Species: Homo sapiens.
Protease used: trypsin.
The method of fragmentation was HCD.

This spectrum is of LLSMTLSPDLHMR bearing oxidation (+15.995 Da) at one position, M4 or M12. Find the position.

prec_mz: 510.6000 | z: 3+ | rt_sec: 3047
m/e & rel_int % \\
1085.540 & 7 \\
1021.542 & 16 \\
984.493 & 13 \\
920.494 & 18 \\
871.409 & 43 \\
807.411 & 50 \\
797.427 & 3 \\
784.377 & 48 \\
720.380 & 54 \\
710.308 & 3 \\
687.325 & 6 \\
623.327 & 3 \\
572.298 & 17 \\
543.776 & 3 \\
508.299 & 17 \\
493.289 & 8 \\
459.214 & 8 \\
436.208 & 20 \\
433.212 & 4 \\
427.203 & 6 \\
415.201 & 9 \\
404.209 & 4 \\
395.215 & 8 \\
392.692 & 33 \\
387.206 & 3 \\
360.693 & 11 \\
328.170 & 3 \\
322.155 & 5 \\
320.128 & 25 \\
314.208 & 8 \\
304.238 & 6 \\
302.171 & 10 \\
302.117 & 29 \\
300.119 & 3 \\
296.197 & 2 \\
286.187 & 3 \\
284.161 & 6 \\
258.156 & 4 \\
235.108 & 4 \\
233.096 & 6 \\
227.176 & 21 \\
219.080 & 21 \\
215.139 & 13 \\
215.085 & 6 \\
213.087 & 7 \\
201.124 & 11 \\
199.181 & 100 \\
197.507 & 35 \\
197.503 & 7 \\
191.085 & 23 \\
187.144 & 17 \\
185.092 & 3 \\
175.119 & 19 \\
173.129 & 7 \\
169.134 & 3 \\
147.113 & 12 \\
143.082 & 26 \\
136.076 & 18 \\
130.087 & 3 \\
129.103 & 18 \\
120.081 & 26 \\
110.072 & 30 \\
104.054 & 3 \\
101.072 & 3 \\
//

When tested against y_6++ at 392.692, y_6 at 784.377 and y_7 at 871.409, the placement at M12 holds and the placement at M4 does not. Site = M12; peptide = LLSMTLSPDLHM[+15.9949]R.

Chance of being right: 99%
Identified fragments: a_2 = 199.181 | y_6-CH4SO = 720.380 | y_7-CH4SO = 807.411 | y_6 = 784.377 | y_7 = 871.409 | y_6++ = 392.692 | Imm-H = 110.072 | internal-SMT-H2O = 302.117 | internal-SMT = 320.128 | internal-SM-CO = 191.085 | b_2 = 227.176 | internal-SM = 219.080 | y_7++ = 436.208 | y_1 = 175.119 | y_8-CH4SO = 920.494 | y_4-CH4SO = 508.299 | internal-TL-CO = 187.144 | y_4 = 572.298 | y_9-CH4SO = 1021.542 | y_8 = 984.493 | internal-TL = 215.139 | internal-LS = 201.124 | y_6-CH4SO++ = 360.693 | internal-TLS = 302.171 | y_3 = 459.214 | b_3 = 314.208 | y_3-CH4SO = 395.215 | y_9 = 1085.540 | internal-LS-CO = 173.129 | internal-PD = 213.087 | internal-TLS-H2O = 284.161 | y_5 = 687.325 | internal-MT-H2O = 215.085 | y_7-H2O++ = 427.203 | internal-MT = 233.096 | y_2 = 322.155 | y_2-CH4SO = 258.156 | y_7-CH4SO++ = 404.209 | internal-LSMT = 433.212 | y_5-CH4SO = 623.327 | Imm-M = 104.054 | internal-SP = 185.092 | internal-SPD = 300.119 | b_3-H2O = 296.197